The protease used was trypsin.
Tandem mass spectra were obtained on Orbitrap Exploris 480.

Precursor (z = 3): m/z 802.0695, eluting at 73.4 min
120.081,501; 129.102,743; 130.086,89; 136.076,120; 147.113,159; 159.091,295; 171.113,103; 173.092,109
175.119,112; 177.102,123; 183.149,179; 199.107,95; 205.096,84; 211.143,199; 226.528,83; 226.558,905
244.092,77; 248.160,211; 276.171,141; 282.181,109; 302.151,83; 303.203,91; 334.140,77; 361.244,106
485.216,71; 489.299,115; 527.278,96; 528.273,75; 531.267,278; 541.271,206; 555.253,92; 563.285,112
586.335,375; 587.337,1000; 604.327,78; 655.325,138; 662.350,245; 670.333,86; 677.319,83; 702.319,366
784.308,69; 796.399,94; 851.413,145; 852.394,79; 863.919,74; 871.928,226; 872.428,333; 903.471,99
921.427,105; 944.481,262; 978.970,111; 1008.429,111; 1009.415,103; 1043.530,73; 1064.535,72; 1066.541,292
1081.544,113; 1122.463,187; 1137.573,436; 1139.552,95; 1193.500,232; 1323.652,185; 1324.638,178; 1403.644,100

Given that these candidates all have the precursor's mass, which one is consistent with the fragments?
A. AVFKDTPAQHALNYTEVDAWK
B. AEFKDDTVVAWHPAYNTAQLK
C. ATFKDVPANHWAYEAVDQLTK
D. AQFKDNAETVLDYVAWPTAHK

(C)

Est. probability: 0.99
Fragment assignments:
mz,ion
120.08,immonium F
129.10,y(1)-18
130.09,y(1)-17
136.08,immonium Y
147.11,y(1)
159.09,immonium W
173.09,b(2)
248.16,y(2)
302.15,b(3)-18
361.24,y(3)
489.30,y(4)
541.27,b(10)^2
563.29,b(5)
604.33,y(5)
662.35,b(6)
796.40,p-17^3
851.41,b(15)^2
871.93,y(15)^2
872.43,y(15)^2 isotope
903.47,y(8)
944.48,b(9)
978.97,y(17)^2
1066.54,y(9)
1081.54,b(10)
1137.57,y(10)
1323.65,y(11)